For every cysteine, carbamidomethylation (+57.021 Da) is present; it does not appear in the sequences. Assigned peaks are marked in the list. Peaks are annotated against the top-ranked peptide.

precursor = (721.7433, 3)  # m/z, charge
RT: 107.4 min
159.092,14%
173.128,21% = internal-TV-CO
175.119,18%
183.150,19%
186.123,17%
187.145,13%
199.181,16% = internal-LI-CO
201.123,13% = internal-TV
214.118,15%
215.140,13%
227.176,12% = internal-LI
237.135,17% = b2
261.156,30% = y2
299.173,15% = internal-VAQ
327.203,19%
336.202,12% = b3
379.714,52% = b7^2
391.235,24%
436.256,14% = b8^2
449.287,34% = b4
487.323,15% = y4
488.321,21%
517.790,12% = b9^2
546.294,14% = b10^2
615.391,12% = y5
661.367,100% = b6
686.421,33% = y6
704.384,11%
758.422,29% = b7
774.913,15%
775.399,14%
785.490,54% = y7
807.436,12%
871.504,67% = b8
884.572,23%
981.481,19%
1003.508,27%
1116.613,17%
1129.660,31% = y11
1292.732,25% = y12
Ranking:
#1 HVVLPDPIYGSTVVAQLINK	99%
Modifications: none; Elemental formula: C100H163N25O28; Error: -0.9 ppm; Share of listed intensity explained: 67%; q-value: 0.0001; Precursor neutral mass: 2162.208 Da; Residues the ladder does not order: H1-V2, P5-D6, S11-V13, N19-K20

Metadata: The peptides result from digestion with trypsin.